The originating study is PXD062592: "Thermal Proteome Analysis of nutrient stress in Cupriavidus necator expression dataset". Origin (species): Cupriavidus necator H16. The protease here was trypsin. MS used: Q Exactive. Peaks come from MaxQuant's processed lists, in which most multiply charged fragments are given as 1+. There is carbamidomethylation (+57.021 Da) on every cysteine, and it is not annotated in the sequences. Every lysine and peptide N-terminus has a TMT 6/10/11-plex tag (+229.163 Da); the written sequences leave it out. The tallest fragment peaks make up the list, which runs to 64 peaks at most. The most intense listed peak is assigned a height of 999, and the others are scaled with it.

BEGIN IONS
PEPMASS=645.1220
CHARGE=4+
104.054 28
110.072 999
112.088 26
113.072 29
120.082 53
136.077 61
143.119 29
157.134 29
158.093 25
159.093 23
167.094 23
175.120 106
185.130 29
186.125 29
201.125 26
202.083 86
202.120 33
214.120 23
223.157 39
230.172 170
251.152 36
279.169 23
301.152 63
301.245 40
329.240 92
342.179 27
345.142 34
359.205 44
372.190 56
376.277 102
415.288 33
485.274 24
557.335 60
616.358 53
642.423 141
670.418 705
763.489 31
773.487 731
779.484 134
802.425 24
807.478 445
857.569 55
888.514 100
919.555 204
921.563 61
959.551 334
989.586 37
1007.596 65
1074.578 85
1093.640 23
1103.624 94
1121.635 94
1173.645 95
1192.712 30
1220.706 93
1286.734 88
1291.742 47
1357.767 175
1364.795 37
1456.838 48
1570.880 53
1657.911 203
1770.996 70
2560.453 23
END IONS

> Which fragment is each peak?
175.120 [y1], 359.205 [y3], 773.487 [y5], 888.514 [y6], 959.551 [y7], 1074.578 [y8], 1173.645 [y9], 1286.734 [y10], 1357.767 [y11], 1456.838 [y12], 1570.880 [y13], 1657.911 [y14], 1770.996 [y15], 329.240 [b1], 557.335 [b3], 670.418 [b4], 807.478 [b5], 1007.596 [b7], 1121.635 [b8], 1220.706 [b9], 1291.742 [b10], 158.093 [y1-NH3], 342.179 [y3-NH3], 989.586 [b7-H2O], 1103.624 [b8-H2O], 301.245 [a1], 642.423 [a4], 779.484 [a5], 1093.640 [a8], 1192.712 [a9], 157.134 [AL-CO internal], 185.130 [AL internal], 186.125 [NV-CO internal], 201.125 [IS internal], 202.083 [SN internal], 214.120 [NV internal], 223.157 [LH-CO internal], 251.152 [LH internal], 301.152 [SNV internal], 372.190 [SNVA internal], 415.288 [GK internal], 104.054 [immonium M], 110.072 [immonium H], 112.088 [immonium R-NH3], 230.172 [whole tag]

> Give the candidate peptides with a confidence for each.
1. VMPLHISNVALVDAN(+0.98)GKPSR (prob. 99%)

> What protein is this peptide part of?
Large ribosomal subunit protein uL24 (rplX, Q0K630), residues 60 to 79.

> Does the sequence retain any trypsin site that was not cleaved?
There are none.